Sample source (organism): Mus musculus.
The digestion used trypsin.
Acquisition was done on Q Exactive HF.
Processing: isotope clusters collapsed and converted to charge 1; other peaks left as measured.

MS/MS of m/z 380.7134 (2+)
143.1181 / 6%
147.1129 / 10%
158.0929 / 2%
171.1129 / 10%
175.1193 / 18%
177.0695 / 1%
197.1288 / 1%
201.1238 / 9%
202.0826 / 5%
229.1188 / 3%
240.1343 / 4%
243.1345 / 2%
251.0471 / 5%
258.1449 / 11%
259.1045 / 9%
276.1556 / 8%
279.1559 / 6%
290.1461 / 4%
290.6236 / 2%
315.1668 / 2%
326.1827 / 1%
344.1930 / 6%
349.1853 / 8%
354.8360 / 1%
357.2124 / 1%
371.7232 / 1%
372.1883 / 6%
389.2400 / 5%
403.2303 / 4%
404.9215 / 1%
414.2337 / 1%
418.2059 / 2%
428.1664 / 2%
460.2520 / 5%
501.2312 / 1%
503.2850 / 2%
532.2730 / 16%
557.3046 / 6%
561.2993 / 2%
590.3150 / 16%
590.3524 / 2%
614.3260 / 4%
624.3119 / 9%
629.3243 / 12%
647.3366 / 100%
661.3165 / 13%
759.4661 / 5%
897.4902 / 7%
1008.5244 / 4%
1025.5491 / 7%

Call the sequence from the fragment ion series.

From precursor m/z 380.7134 and charge 2+, the neutral mass comes to 759.412 Da.

The y ladder begins at 19.018 (water plus a proton) and is read from the C-terminus:
y1 147.1129: +128.0951 = K
y2 276.1556: +129.0427 = E
y3 389.2400: +113.0844 = L/I
y4 503.2850: +114.0450 = N
y5 590.3150: +87.0300 = S
y6 647.3366: +57.0216 = G
Taking the last y ion from MH+ leaves 113.08 = L/I

Stepping through the b ions from the N-terminus, beginning from a proton (1.007):
b2 171.1129: +170.1056 = a gap (could be A + V, or G + L/I, in either order)
b3 258.1449: +87.0320 = S
b4 372.1883: +114.0434 = N
From the final b ion to the full peptide (MH+, water subtracted): 370.22 = an unresolved gap

It matches LGSNIEK, which is 759.413 Da by calculation. The mass differences alone cannot distinguish L from I.

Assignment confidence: 95%
Lower-ranked matches: IGSNLEK (5%)
Peak assignments for the leading candidate: a2 143.1181, y1 147.1129, b2 171.1129, int. SN 202.0826, b3-18 240.1343, int. IE 243.1345, b3 258.1449, int. GSN 259.1045, y2 276.1556, y6-18^2 315.1668, a4 344.1930, b4 372.1883, y3 389.2400, y4 503.2850, y5 590.3150, y6-18 629.3243, y6 647.3366